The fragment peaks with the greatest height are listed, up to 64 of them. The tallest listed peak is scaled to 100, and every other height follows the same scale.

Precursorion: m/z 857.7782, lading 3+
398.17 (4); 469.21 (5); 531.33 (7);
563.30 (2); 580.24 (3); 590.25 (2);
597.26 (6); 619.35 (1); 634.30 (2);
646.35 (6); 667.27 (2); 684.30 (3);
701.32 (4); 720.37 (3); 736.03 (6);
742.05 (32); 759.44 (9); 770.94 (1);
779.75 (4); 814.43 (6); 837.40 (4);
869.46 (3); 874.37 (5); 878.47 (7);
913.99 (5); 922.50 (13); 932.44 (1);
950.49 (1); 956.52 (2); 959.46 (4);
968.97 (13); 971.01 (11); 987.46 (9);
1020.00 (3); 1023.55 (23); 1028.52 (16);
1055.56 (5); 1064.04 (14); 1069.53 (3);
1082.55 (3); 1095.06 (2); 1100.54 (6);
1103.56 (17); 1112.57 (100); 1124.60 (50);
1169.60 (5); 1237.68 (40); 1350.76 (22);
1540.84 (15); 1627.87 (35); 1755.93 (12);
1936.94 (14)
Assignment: FSLPADNAQSW[Trp->Kynurenin]LLTTYLDKDIR 90%
Precursor mass error: +4.3 ppm
Matched intensity: 81%
Cleavages seen: 17 of 21
Residues whose order the peaks leave open: F1-S2, K19-R22
Matched peaks: {"int(PADN)": 398.17, "int(PADNA)": 469.21, "y4": 531.33, "int(PADNAQ)": 597.26, "y10++": 619.35, "y5": 646.35, "y19+++": 742.05, "y6": 759.44, "y20+++": 779.75, "y13++": 814.43, "y14-H2O++": 869.46, "y14++": 878.47, "y15++": 913.99, "y7": 922.50, "y16++": 971.01, "y8": 1023.55, "y17++": 1028.52, "y18++": 1064.04, "y19-H2O++": 1103.56, "y19++": 1112.57, "y9": 1124.60, "y10": 1237.68, "y11": 1350.76, "y12": 1540.84, "y13": 1627.87, "y14": 1755.93}

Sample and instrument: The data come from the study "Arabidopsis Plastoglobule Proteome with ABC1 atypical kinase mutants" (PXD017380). The sample is from Arabidopsis thaliana. The study asks how loss of ABC1 atypical kinases changes the protein composition of chloroplast plastoglobules and thylakoids in Arabidopsis. Wild type and null mutants abc1k1, abc1k3 and abc1k6 were grown on soil, and plastoglobule and thylakoid proteins were separated on two gels (biological replicates). Each lane was cut into gel slices and analysed by label-free LC-MS/MS. Digestion was done with trypsin. Mass spectrometer: Q Exactive.